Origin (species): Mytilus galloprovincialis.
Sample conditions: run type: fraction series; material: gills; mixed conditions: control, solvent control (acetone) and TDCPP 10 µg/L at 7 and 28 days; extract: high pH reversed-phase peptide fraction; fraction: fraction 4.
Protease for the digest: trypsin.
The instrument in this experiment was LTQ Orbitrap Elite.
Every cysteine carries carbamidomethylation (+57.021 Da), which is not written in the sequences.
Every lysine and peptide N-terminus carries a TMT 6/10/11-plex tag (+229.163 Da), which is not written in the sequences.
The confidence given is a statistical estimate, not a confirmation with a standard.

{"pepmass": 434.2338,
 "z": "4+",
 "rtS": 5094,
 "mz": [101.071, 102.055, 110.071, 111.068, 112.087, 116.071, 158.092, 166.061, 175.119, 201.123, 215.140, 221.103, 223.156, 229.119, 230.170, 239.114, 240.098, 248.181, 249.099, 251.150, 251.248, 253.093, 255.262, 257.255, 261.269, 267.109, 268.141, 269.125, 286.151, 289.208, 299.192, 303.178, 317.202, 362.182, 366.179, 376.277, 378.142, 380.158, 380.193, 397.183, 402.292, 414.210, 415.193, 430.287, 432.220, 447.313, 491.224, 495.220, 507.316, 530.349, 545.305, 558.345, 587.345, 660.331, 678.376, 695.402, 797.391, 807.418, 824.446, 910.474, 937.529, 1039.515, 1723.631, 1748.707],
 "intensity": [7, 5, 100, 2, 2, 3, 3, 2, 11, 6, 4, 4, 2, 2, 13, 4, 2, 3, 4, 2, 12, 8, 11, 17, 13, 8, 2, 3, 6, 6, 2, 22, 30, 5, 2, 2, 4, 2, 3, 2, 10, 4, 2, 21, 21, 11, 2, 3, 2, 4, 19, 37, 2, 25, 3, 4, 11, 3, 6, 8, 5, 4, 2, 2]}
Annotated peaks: 101.071 [imm. Q]; 102.055 [imm. E]; 110.071 [imm. H]; 112.087 [imm. R-17]; 158.092 [y1-17]; 175.119 [y1]; 201.123 [internal-DL-28]; 223.156 [internal-LH-28]; 229.119 [internal-DL]; 230.170 [intact tag]; 239.114 [internal-HE-28]; 249.099 [internal-HE-18]; 251.150 [internal-LH]; 253.093 [internal-HD]; 267.109 [internal-HE]; 286.151 [y2-17]; 289.208 [a1]; 303.178 [y2]; 317.202 [b1]; 362.182 [internal-HEL-18]; 366.179 [internal-LHD]; 380.193 [internal-HEL]; 402.292 [a2]; 414.210 [y3-18]; 415.193 [y3-17]; 430.287 [b2]; 432.220 [y3]; 495.220 [internal-ELHD]; 530.349 [a3]; 545.305 [y4]; 558.345 [b3]; 660.331 [y5]; 678.376 [b4-17]; 695.402 [b4]; 797.391 [y6]; 807.418 [b5-17]; 824.446 [b5]; 910.474 [y7]; 937.529 [b6]; 1039.515 [y8]
Best match: SLQHELHDLEQR
Probability correct: 0.99
Modified residues: only the fixed ones
Elemental formula: C71[13C]4H121N22[15N]O24
Bonds covered: 11 of 11
Source protein: Mitochondria-eating protein (MGAL_10B062570, A0A8B6BF25)
Residues: 223-234
Organism: Mytilus galloprovincialis